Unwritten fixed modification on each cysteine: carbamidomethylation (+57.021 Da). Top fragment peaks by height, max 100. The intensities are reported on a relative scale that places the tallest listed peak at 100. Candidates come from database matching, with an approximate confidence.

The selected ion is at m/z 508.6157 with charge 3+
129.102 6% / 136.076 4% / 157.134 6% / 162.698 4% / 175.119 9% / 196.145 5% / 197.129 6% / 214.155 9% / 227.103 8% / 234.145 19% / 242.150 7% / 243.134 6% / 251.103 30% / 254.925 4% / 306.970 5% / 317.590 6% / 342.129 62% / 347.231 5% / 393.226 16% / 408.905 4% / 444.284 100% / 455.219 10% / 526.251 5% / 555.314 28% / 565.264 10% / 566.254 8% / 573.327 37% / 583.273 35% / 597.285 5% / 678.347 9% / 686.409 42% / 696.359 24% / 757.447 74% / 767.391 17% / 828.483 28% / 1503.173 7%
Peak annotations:
ion	m/z
y(2) +SK	234.145
y(3) +L	347.231
y(4) +P	444.284
y(5) +E	573.327
y(6) +I	686.409
y(7) +A	757.447
y(8) +A	828.483
b(2) +QL	242.150
b(5) +PED	583.273
b(6) +L	696.359
b(7) +A	767.391
y(1)-H2O	129.102
y(5)-H2O	555.314
b(5)-H2O	565.264
b(5)-NH3	566.254
b(6)-H2O	678.347
a(2)	214.155
PE internal	227.103
IE internal	243.134
PED internal	342.129
PEDLA internal	526.251
PEDLAA internal	597.285
Leading candidate: QLPEDLAAIEPLSK
P(correct): 0.99
Formula: C68H114N16O23; Precursor error: +0.7 ppm; Intensity explained: 82%; Cleavages seen: 9 of 13; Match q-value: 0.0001; Taxon: Trichoplusia ni; Neutral mass: 1522.825 Da; Residues the ladder does not order: Q1-L2, P3-D5, S13-K14

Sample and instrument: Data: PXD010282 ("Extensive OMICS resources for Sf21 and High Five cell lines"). Species listed for the study: Spodoptera frugiperda and Trichoplusia ni. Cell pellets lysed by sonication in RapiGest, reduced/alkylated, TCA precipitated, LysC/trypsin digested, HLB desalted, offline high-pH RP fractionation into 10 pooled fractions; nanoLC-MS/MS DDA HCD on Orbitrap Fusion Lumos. Sample details: strain: High Five; material: cells; extract: tryptic peptides, high pH reversed-phase prefractionated; method: MaxQuant Andromeda peak list, HCD FTMS. enzyme=trypsin. The software merged each recognised isotope cluster into one peak at charge 1.